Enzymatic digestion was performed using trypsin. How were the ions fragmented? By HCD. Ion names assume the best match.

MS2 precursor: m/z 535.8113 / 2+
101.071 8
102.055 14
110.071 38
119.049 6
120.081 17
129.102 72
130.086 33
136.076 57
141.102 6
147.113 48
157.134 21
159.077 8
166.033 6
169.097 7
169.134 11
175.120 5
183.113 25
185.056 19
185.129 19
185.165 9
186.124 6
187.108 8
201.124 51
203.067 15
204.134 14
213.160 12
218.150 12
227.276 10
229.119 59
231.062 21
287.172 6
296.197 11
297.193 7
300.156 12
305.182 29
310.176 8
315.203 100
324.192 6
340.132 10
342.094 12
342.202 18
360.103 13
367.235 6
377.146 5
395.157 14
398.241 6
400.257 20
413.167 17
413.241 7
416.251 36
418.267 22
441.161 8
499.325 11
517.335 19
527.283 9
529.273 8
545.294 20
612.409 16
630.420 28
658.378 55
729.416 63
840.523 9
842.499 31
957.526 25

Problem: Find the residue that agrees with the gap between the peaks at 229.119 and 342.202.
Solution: With a residue mass of 113.084, leucine or isoleucine (L/I) matches the gap of 113.083.

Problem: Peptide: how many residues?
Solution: It has 10 residues.

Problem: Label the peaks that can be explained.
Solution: 315.203 is y3, 129.102 is y1-H2O, 729.416 is y7, 229.119 is b2, 658.378 is y6, 201.124 is a2, 147.113 is y1, 416.251 is y4, 130.086 is y1-NH3, 842.499 is y8, 957.526 is y9, 157.134 is int. LA-CO, 545.294 is y5, 185.129 is int. LA, 342.202 is b3, 102.055 is imm(E), 300.156 is int. DLA, 218.150 is y2, 527.283 is y5-H2O, 169.097 is int. PA, 297.193 is y3-H2O, 413.241 is b4, 398.241 is y4-H2O, 141.102 is int. PA-CO, 324.192 is b3-H2O

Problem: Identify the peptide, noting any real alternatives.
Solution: LDLALETPAK, almost certain

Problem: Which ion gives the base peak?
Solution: Identity of m/z 315.203: y3 - the last 3 residues (PAK), charge 1+.

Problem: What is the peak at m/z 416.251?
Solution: m/z 416.251 is due to y4, that is, the last 4 residues (TPAK), charge 1+.

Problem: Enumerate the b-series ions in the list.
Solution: b2, b3 and b4.

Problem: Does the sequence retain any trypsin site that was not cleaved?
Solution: No, none.